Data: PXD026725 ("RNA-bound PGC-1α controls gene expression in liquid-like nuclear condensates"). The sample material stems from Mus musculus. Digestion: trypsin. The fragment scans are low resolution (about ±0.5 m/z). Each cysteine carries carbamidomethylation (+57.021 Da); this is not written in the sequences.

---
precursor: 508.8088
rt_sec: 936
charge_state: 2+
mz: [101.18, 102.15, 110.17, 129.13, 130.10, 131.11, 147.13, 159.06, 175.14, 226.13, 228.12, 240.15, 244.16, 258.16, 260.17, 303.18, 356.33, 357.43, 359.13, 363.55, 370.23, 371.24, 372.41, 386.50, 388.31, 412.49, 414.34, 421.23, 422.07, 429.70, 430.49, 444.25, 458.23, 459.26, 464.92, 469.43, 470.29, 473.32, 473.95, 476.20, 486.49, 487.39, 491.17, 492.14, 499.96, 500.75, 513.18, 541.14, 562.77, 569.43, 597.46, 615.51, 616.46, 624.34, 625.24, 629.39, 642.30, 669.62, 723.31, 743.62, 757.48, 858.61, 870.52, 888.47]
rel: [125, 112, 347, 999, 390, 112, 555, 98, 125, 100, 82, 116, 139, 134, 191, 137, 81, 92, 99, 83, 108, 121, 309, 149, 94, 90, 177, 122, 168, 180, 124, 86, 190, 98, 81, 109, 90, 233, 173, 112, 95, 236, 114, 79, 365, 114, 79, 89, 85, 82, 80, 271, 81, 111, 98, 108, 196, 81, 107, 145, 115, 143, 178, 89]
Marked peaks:
  129.13 y1-H2O+
  147.13 y1+
  159.06 b2+
  260.17 y2+
  372.41 y6++
  388.31 y3+
  473.32 y8++
  487.39 y4+
  499.96 precursor-H2O++
  513.18 b5-NH3+
  597.46 y5-H2O+
  615.51 y5+
  616.46 y5+ isotope
  629.39 b6+
  743.62 y6+
  757.48 b7+
  858.61 y7+
  870.52 b8+
Leading candidate: ASDKKVQIK [99%]
Chemical formula: C44H81N13O14
Error: +0.4 ppm
Matched intensity: 43%
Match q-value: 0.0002
Protein match: Non-histone chromosomal protein HMG-14 (Hmgn1, P18608)
Protein positions: 45-53
Protein's organism: Mus musculus